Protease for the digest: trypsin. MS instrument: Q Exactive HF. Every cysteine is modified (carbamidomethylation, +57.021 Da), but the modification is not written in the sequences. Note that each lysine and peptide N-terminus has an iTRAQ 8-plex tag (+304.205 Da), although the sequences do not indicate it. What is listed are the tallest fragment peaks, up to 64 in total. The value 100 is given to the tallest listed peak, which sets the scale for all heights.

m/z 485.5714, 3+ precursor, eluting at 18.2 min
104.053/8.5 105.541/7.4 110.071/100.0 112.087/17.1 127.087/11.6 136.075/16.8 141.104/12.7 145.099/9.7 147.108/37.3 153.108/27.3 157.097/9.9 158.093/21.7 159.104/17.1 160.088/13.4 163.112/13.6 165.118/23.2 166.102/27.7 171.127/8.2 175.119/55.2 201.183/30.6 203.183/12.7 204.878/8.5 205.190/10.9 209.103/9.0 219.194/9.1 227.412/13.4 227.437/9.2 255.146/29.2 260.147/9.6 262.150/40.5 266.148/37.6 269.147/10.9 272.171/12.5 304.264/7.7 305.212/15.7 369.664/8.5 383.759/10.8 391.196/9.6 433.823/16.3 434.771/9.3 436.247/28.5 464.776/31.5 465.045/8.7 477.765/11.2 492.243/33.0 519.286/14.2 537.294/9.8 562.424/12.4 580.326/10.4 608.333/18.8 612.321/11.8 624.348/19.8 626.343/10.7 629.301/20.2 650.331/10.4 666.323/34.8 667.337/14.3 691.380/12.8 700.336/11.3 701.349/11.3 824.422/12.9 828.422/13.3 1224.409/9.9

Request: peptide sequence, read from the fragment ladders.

For precursor m/z 485.5714 and charge 3+: neutral mass 1453.692 Da.

In the y series, reading runs from the C-terminus and begins at water plus a proton (19.018):
y1 175.119: +156.101 = R
y2 262.150: +87.031 = S
y3 391.196: +129.046 = E
y4 492.243: +101.047 = T
y5 629.301: +137.058 = H
y6 700.336: +71.035 = A
What remains between the final y ion and the whole peptide (MH+)? 754.36 = residues left unassigned

Take a proton (1.007) as the start and read the b series from the N-terminus:
b1 436.247: +435.240 = M with the terminal +304.21
b2 537.294: +101.047 = T
b3 608.333: +71.039 = A

b 608.333 plus y 700.336 differs from the neutral mass plus two protons by 147.04 = M(+15.99)

matched_peptide = MTAM(+15.99)AHTESR; calculated_mass = 1453.696 Da.

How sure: 99%
Identified fragments: 104.053: M immonium, 110.071: H immonium, 112.087: R-NH3 immonium, 158.093: y1-NH3, 175.119: y1, 262.150: y2, 305.212: whole tag, 391.196: y3, 436.247: b1, 492.243: y4, 519.286: b2-H2O, 537.294: b2, 608.333: b3, 629.301: y5, 700.336: y6